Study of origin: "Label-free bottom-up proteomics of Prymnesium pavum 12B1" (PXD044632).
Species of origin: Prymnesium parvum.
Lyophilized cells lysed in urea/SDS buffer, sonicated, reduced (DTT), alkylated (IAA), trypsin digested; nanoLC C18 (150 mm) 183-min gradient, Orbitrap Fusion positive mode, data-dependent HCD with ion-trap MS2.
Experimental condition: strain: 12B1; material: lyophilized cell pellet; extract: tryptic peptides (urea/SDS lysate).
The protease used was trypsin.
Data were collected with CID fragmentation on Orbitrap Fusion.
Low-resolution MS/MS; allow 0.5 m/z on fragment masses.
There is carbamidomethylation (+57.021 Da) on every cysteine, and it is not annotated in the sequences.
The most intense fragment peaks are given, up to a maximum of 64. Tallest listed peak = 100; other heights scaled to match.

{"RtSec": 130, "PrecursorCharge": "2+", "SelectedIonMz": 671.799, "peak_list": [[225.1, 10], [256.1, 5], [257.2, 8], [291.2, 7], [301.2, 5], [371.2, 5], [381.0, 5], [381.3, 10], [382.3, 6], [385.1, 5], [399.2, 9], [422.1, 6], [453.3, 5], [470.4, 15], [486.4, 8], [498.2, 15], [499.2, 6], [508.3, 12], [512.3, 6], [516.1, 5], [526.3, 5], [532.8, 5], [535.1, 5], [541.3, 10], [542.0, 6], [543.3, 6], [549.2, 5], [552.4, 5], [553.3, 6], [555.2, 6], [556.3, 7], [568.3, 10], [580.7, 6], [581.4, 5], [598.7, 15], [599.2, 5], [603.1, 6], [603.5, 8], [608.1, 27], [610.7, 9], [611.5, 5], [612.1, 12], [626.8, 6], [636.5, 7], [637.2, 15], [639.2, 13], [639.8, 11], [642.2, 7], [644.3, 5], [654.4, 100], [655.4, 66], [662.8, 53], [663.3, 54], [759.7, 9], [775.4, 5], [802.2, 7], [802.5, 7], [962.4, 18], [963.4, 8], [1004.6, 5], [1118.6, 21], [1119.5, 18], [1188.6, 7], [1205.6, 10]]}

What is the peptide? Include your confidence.
HSNTQYACPHK
Probability correct: 99%
Could also be: none in contention

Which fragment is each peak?
381.3	y3
541.3	y4
775.4	y6
1004.6	y8
1118.6	y9
1205.6	y10
603.5	y10^2+
225.1	b2
568.3	b5
802.5	b7
962.4	b8
598.7	b10^2+
1188.6	y10-NH3
422.1	b4-H2O
663.3	p-H2O^2+
963.4	b8 M+1
1119.5	y9 M+1

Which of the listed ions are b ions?
b2, b5, b7, b8 and b10.

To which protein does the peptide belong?
Uncharacterized protein (AB1Y20_020110, A0AB34JU89), residues 162 to 172.

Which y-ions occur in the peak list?
y3, y4, y6, y8, y9 and y10.

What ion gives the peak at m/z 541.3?
The peak at m/z 541.3 comes from y4, that is, the last 4 residues (CPHK), charge 1+.